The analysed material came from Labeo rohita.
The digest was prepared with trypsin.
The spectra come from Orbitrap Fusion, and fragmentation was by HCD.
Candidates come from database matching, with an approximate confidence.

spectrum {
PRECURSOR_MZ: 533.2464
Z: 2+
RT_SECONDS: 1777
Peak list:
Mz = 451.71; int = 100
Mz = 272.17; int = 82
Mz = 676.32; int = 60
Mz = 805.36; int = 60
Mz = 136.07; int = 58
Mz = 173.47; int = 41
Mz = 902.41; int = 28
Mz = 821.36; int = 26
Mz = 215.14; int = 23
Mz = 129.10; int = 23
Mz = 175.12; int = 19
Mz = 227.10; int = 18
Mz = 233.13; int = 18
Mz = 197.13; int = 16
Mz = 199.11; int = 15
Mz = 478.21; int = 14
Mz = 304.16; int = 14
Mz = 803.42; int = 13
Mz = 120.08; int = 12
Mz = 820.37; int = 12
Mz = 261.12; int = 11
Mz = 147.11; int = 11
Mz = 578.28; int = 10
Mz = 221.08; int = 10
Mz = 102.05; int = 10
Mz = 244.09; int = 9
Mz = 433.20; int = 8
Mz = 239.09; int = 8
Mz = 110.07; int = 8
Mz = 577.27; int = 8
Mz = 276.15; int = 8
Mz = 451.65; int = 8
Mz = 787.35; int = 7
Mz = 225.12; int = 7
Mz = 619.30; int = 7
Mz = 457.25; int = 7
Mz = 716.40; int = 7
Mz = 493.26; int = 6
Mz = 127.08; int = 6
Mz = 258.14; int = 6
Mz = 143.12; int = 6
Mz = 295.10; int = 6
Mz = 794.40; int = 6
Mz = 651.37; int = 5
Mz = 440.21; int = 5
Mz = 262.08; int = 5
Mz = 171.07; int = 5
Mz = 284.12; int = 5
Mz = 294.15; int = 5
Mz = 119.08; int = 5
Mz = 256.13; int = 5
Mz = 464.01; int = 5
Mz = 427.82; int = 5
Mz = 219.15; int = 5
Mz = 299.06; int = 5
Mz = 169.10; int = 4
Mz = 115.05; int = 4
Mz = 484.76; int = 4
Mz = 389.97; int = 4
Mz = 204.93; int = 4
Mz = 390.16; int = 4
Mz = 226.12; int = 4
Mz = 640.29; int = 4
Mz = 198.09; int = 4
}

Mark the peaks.
  175.12 y1 +R
  304.16 y2 +E
  433.20 y3 +E
  619.30 y5 +SV
  676.32 y6 +G
  805.36 y7 +E
  902.41 y8 +P
  451.71 y8^2
  261.12 b2 +YP
  390.16 b3 +E
  787.35 y7-H2O
  233.13 a2
  199.11 PE-CO internal
  227.10 PE internal
  284.12 PEG internal
  102.05 Imm-E
  136.07 Imm-Y

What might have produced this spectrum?
YPEGSVEER
Posterior probability: 0.99
Lower-ranked matches: nothing close

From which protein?
protein-glutamine gamma-glutamyltransferase (ROHU_005498, A0A498N4K0), residues 2309 to 2317; the same sequence is also encoded elsewhere (other genes: 1).

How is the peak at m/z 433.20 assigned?
The m/z 433.20 peak is y3, meaning the last 3 residues (EER), charge 1+.